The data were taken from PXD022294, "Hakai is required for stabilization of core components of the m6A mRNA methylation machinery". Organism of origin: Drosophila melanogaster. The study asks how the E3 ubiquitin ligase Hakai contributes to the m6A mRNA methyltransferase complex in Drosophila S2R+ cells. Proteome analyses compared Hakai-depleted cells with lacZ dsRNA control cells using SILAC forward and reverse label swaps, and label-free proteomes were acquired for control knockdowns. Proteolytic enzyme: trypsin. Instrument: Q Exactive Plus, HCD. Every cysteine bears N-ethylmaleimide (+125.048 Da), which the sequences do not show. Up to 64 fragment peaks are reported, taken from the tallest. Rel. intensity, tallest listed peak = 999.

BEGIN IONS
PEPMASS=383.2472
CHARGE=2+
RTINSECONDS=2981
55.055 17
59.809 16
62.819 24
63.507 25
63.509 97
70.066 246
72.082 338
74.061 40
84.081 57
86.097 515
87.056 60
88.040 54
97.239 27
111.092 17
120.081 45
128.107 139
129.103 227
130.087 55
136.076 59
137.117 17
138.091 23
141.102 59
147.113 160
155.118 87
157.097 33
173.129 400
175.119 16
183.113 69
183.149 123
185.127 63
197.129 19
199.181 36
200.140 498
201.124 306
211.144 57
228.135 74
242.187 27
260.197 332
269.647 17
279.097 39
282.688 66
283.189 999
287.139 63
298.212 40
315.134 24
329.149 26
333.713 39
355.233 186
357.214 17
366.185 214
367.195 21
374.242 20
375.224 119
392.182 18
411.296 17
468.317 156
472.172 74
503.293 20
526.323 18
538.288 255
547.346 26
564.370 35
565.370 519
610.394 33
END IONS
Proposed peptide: VTPLGIR(+10) 0.99
Theoretical neutral mass: 764.4784 Da
Error: +1.9 ppm
Share of listed intensity explained: 55%
Bonds covered: 6 of 6
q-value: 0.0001
Organism: Drosophila melanogaster
Peaks accounted for: 283.189 is y5^2; 565.370 is y5; 86.097 is Imm-L/I; 173.129 is a2; 72.082 is Imm-V; 201.124 is b2; 70.066 is Imm-P; 355.233 is y3; 468.317 is y4; 183.149 is internal PL-CO; 183.113 is b2-H2O; 185.127 is y1; 211.144 is internal PL; 74.061 is Imm-T; 298.212 is y2; 333.713 is y6^2; 374.242 is precursor-H2O^2